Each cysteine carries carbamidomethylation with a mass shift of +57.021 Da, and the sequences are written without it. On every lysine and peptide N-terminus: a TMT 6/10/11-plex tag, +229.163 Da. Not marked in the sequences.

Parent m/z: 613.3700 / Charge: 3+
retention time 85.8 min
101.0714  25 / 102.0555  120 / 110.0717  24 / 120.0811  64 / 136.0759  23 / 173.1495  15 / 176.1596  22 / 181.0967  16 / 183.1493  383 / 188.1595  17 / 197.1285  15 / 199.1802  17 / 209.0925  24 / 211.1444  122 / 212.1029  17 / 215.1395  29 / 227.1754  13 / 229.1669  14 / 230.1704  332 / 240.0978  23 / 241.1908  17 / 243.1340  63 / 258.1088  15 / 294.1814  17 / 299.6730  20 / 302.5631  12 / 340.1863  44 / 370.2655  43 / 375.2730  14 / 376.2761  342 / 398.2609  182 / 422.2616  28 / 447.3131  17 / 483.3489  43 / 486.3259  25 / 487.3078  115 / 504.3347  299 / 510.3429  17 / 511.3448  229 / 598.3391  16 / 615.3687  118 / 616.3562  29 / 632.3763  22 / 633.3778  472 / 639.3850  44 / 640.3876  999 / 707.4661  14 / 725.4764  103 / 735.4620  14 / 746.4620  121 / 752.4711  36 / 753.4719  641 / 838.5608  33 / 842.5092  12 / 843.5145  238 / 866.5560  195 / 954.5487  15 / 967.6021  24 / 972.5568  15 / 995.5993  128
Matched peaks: 640.3876: b4, 753.4719: b5, 633.3778: y3, 183.1493: internal PI-CO, 376.2761: y1, 230.1704: cleaved tag, 504.3347: y2, 843.5145: y5, 511.3448: b3, 866.5560: b6, 398.2609: b2, 995.5993: b7, 211.1444: internal PI, 746.4620: y4, 102.0555: Imm-E, 615.3687: y3-H2O, 487.3078: y2-NH3, 725.4764: a5, 243.1340: internal LE, 340.1863: internal LEP, 483.3489: a3, 370.2655: a2, 838.5608: a6, 616.3562: y3-NH3, 215.1395: internal LE-CO, 422.2616: y5++, 486.3259: y2-H2O, 101.0714: Imm-Q, 967.6021: a7, 240.0978: internal EQ-H2O, 199.1802: internal LL-CO, 972.5568: y6, 954.5487: y6-H2O, 258.1088: internal EQ, 735.4620: b5-H2O, 227.1754: internal LL
Sequence: PALELLEPIEQK 90%
Bonds covered: 10 of 11
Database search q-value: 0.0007
From protein: Rab GDP dissociation inhibitor beta (Gdi2, Q61598)
Protein positions: 368-379
Species: Mus musculus
Measured neutral mass: 1837.088 Da

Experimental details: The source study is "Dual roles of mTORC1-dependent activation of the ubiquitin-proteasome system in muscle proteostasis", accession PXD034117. In terms of species, the sample is from Mus musculus. Recorded for this sample: material: skeletal muscle. Digestion: trypsin. Acquisition was done on Q Exactive HF.